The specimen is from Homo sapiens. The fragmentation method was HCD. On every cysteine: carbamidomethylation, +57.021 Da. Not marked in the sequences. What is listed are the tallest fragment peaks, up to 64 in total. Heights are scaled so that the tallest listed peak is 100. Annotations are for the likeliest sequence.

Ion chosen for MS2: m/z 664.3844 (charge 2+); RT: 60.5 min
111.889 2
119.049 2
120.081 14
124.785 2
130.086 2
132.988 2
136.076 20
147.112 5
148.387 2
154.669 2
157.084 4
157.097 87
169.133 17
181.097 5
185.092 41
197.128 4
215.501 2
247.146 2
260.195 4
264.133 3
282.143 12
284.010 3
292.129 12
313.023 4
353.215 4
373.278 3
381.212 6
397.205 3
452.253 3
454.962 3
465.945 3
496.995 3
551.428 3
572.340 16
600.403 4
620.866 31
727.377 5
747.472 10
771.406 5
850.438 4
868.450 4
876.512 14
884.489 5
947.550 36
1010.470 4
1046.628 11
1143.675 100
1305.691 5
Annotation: 120.081: immonium F | 130.086: y1-NH3 | 147.112: y1 | 157.097: a2 | 169.133: internal PV-CO | 185.092: b2 | 197.128: internal PV | 260.195: y2 | 264.133: b3-H2O | 282.143: b3 | 353.215: a4 | 373.278: y3 | 381.212: b4 | 397.205: internal PVAE | 452.253: b5 | 572.340: y10²⁺ | 600.403: y5 | 620.866: y11²⁺ | 747.472: y6 | 876.512: y7 | 947.550: y8 | 1046.628: y9 | 1143.675: y10
Proposed peptide: SPPVAEFNLLLK
Match confidence: confident, 99%
Mods: none
Taxon: Homo sapiens
Measured neutral mass: 1326.754 Da
Order taken from the database: N8-L9